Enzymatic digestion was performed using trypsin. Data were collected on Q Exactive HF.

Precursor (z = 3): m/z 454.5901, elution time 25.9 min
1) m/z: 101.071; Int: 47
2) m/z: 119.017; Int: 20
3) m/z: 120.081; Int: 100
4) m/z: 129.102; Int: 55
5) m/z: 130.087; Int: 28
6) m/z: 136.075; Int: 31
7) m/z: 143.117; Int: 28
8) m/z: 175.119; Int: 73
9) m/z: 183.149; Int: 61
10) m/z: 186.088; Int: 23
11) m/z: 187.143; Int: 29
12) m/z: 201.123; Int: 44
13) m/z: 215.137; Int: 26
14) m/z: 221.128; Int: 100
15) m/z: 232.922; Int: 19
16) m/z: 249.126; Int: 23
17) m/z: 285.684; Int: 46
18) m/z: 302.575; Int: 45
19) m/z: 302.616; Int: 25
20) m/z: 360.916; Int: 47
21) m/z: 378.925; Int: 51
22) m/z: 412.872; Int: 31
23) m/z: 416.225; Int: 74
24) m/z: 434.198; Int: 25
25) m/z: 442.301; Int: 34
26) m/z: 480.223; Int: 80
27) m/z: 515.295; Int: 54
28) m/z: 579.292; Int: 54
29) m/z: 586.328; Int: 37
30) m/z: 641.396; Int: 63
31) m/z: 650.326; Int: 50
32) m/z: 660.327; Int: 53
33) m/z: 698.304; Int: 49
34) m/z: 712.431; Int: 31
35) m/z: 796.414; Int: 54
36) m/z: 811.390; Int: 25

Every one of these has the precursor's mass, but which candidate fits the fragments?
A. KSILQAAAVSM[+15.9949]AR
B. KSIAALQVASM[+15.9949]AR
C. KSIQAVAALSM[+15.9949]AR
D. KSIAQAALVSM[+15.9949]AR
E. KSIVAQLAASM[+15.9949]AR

A fits best. For the b and y ions, the match counts are 8 for A, 4 for B, 2 for C, 3 for D and 2 for E.

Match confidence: 0.99
Identified fragments:
* 480.223 = y4
* 416.225 = y4-64
* 175.119 = y1
* 641.396 = b6
* 579.292 = y5
* 515.295 = y5-64
* 650.326 = y6
* 101.071 = imm. Q
* 285.684 = b5^2
* 586.328 = y6-64
* 442.301 = b4
* 712.431 = b7